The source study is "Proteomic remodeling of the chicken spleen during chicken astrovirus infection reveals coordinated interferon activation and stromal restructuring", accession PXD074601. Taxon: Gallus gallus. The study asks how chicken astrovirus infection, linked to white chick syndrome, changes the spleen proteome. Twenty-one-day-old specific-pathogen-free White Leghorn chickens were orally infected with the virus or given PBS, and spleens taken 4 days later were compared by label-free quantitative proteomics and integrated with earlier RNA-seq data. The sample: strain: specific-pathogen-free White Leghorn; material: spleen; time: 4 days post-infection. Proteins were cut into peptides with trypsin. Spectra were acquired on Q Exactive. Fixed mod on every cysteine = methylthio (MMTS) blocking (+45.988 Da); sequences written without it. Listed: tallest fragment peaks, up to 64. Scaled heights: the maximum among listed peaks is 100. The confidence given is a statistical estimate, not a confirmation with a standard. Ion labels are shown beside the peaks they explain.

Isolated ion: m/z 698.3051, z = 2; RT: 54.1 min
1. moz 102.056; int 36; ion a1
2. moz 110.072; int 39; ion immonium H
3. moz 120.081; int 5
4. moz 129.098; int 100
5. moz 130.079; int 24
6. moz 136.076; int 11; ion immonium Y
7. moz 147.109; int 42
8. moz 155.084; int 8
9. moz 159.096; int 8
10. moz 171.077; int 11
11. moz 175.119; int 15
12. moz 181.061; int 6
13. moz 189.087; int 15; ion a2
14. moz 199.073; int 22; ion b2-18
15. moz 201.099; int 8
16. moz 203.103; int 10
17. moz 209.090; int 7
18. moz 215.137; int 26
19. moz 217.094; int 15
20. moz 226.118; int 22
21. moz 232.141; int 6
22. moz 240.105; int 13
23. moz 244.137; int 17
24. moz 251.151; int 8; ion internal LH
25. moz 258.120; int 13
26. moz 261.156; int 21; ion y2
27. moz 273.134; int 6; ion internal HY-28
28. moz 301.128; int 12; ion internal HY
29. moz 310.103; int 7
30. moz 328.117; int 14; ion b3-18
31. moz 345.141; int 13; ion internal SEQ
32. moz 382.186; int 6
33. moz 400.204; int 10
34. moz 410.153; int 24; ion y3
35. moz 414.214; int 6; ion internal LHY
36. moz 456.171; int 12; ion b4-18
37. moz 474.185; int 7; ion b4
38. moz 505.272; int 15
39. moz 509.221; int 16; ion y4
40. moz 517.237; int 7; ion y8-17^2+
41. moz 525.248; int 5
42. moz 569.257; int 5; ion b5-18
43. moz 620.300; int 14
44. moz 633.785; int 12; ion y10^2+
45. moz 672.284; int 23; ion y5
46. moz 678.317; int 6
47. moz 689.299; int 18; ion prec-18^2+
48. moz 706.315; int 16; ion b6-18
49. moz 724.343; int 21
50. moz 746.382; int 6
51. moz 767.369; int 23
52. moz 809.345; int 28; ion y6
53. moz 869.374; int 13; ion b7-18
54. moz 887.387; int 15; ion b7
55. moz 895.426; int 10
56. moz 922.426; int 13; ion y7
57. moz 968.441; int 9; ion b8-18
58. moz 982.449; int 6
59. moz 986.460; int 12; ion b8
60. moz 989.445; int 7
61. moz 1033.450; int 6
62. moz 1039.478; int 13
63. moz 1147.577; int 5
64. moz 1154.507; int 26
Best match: ESEQLHYVCNK
Match confidence: almost certain, 99%
Mods: only the fixed ones
Monoisotopic mass: 1394.5959 Da
Precursor mass error: -0.2 ppm
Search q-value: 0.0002